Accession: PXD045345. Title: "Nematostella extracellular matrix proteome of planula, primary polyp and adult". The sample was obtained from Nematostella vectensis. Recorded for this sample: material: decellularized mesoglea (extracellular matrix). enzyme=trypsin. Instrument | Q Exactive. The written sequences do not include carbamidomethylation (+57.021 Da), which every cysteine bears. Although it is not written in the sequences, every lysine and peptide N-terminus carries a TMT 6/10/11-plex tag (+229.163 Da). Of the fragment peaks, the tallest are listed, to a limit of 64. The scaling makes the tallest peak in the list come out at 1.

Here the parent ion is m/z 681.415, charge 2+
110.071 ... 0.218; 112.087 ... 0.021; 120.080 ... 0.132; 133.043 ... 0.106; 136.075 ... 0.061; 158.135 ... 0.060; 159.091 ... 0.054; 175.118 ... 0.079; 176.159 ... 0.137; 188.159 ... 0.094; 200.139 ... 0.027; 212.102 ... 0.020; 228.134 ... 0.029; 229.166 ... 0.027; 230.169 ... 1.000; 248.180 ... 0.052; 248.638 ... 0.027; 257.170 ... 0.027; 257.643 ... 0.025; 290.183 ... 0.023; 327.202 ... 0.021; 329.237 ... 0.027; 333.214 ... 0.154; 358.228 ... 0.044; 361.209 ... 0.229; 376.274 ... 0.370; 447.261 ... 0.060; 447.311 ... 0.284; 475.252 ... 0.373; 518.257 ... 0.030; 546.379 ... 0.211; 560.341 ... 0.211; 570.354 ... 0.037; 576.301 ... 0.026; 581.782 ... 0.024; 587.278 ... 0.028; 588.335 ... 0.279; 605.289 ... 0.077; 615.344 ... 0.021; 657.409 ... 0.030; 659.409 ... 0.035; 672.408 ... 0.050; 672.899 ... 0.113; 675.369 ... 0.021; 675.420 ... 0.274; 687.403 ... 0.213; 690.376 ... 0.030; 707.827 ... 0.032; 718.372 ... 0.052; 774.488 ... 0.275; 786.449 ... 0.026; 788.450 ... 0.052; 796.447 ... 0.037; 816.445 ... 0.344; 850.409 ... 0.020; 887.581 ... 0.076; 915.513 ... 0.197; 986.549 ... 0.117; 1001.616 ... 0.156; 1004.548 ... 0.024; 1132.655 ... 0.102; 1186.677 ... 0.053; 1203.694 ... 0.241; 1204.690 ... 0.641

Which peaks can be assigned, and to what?
| m/z | ion |
|---|---|
| 376.274 | y1 +K |
| 447.311 | y2 +A |
| 546.379 | y3 +V |
| 675.420 | y4 +E |
| 774.488 | y5 +V |
| 1001.616 | y7 +NI |
| 361.209 | b1 +M |
| 475.252 | b2 +N |
| 588.335 | b3 +I |
| 687.403 | b4 +V |
| 816.445 | b5 +E |
| 915.513 | b6 +V |
| 986.549 | b7 +A |
| 657.409 | y4-H2O |
| 333.214 | a1 |
| 447.261 | a2 |
| 560.341 | a3 |
| 659.409 | a4 |
| 788.450 | a5 |
| 672.408 | parent-H2O++ |
| 672.899 | parent-NH3++ |
| 200.139 | internal NI-CO |
| 228.134 | internal NI |
| 327.202 | internal NIV |
| 230.169 | tag ion |

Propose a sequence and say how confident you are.
MNIVEVAK
Conf.: confident

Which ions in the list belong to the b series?
b1, b2, b3, b4, b5, b6 and b7.

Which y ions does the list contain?
y1, y2, y3, y4, y5 and y7.

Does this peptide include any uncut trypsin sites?
No site was missed.